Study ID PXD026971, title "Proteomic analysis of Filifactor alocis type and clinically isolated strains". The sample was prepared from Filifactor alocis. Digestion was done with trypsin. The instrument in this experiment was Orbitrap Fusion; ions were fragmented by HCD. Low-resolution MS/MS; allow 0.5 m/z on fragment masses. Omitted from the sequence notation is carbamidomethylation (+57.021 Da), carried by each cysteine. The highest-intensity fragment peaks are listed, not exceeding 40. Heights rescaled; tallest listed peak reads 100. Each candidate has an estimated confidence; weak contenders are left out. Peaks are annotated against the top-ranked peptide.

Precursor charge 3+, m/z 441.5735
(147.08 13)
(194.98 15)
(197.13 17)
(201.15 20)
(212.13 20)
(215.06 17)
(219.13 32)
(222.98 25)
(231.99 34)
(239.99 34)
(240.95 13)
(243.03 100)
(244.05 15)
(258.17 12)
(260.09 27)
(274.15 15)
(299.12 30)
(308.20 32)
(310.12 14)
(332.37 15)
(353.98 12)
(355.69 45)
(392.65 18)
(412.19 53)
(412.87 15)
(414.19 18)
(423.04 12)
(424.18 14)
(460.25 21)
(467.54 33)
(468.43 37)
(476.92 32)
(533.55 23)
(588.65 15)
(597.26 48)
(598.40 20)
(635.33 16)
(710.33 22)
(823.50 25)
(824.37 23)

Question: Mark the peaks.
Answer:
y1 147.08
y3 332.37
y4 460.25
y5(2+) 299.12
y6 710.33
y6(2+) 355.69
y7 823.50
y7(2+) 412.19
y8(2+) 476.92
y9(2+) 533.55
b2 258.17
b2-H2O 239.99
y5 or y10(2+) 597.26

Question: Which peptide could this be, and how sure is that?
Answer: EQIELLHQQGK
Est. probability: 0.99
Close rivals: none found

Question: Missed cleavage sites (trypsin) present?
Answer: None present.

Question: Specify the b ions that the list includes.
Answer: b2.

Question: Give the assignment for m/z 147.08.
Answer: The ion observed at m/z 147.08 is y1. It represents the last residue (K), charge 1+.

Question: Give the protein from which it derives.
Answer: Glycoside-hydrolase family GH114 TIM-barrel domain-containing protein (HMPREF0389_00924, D6GQE9), residues 64 to 74.